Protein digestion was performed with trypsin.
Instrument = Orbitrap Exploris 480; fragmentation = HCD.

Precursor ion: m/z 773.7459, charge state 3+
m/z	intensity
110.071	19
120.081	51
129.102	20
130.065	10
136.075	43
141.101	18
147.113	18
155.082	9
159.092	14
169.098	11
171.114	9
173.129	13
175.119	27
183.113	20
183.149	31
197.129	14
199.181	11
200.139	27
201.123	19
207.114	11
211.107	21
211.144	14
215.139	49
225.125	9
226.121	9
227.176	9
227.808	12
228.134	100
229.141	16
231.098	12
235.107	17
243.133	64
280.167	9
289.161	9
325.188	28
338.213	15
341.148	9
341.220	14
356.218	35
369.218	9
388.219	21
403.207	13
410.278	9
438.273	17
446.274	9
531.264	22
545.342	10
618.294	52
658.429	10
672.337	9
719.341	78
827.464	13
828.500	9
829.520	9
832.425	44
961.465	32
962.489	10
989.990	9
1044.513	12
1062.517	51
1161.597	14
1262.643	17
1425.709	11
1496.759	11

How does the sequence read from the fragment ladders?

The precursor ion at m/z 773.7459 carries charge 3+, so its neutral mass is 2318.216 Da.

y series, read from the C-terminus, beginning at water plus a proton (19.018):
y1 175.119: +156.101 = R
y2 289.161: +114.042 = N
y3 403.207: +114.046 = N
y4 531.264: +128.057 = Q
y5 618.294: +87.030 = S
y6 719.341: +101.047 = T
y7 832.425: +113.084 = L/I
y8 961.465: +129.040 = E
y9 1062.517: +101.052 = T
y10 1161.597: +99.080 = V
y11 1262.643: +101.046 = T
y12 1425.709: +163.066 = Y
Beyond the last y ion, up to the whole peptide (MH+): 893.51 = a gap that this step does not resolve

Beginning at a proton (1.007), read the b ions from the N-terminus:
b2 243.133: +242.126 = possibly E + L/I, or K + N
b3 356.218: +113.085 = L/I

Joining the ladders at b 356.218 and y 1425.709: 538.30 = a gap that this step does not resolve

What the steps support is <gap 242.126>L<gap 538.30>YTVTELTSQNNR; they leave the rest open. I and L are not distinguished.

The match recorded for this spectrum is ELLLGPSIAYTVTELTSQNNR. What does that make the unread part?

- EL: calculated 242.127, observed 242.126
- LGPSIA: calculated 538.311, observed 538.30
Calculated mass 2318.212 Da; observed 2318.216 Da.

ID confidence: confident
Marked peaks: y6 at 719.34, b2 at 243.13, y5 at 618.29, y9 at 1062.52, a2 at 215.14, y7 at 832.43, Imm-Y at 136.08, b3 at 356.22, y8 at 961.47, y1 at 175.12, y4 at 531.26, internal SI-H2O at 183.11, internal SI at 201.12, internal AY at 235.11, y11 at 1262.64, b3-H2O at 338.21, y10 at 1161.60, y3 at 403.21, internal SI-CO at 173.13, internal TE at 231.10, y9-H2O at 1044.51, internal AY-CO at 207.11, y12 at 1425.71, internal LL-CO at 199.18, internal GP at 155.08, y2 at 289.16, internal LG at 171.11, b2-H2O at 225.13, internal LL at 227.18